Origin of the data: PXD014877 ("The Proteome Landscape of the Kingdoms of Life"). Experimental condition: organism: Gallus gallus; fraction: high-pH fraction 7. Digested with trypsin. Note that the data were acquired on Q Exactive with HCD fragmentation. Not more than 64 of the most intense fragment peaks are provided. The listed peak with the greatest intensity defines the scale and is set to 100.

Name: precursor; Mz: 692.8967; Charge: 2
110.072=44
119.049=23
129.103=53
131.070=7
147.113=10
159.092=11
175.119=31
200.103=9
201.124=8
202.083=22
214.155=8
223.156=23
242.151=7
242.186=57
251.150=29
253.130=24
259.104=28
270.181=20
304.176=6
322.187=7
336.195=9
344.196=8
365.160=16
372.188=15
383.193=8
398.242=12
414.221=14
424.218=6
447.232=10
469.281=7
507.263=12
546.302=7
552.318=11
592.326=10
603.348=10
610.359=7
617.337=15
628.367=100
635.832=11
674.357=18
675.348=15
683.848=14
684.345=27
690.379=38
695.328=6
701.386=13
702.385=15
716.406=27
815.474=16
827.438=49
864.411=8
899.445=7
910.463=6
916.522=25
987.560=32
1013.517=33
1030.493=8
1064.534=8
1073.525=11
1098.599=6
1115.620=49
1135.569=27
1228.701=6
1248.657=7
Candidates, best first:
- (cam)-VLQATVVAVGSGAR, probability 80%
Ions assigned: y1 +R 175.119; y5 447.232; y6 +V 546.302; y7 +A 617.337; y8 +V 716.406; y9 +V 815.474; y10 +T 916.522; y11 +A 987.560; y12 +Q 1115.620; y13 +L 1228.701; b2 +(cam)-VL 270.181; b3 +Q 398.242; b4 +A 469.281; y12-17 1098.599; b5-18 552.318; a1 129.103; a2 242.186; GSG internal 202.083